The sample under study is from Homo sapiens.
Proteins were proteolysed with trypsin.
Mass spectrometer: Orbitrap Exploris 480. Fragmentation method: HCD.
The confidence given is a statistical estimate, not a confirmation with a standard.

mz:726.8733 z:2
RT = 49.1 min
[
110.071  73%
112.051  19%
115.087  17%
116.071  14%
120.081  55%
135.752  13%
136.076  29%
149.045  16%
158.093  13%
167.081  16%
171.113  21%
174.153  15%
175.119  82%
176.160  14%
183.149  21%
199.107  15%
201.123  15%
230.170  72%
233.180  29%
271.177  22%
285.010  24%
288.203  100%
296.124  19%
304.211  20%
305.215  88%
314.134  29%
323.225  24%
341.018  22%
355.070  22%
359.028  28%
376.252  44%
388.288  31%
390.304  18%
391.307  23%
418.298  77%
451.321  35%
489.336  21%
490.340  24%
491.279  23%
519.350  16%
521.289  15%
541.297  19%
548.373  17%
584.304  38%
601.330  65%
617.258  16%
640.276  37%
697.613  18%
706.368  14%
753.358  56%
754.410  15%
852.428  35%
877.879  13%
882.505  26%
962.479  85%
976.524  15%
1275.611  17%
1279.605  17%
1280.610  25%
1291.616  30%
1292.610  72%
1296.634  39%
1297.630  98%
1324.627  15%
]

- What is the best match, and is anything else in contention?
  (tmtpro)-ADC(mmts)LVPSEIR
Assignment confidence: secure

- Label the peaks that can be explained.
  158.093 -> y1-NH3, 175.119 -> y1, 271.177 -> y2-NH3, 288.203 -> y2, 296.124 -> int(PSE-H2O), 305.215 -> tag ion, 314.134 -> int(PSE), 376.252 -> b1, 491.279 -> b2, 584.304 -> y5-NH3, 601.330 -> y5, 640.276 -> b3, 753.358 -> b4, 852.428 -> b5, 962.479 -> y8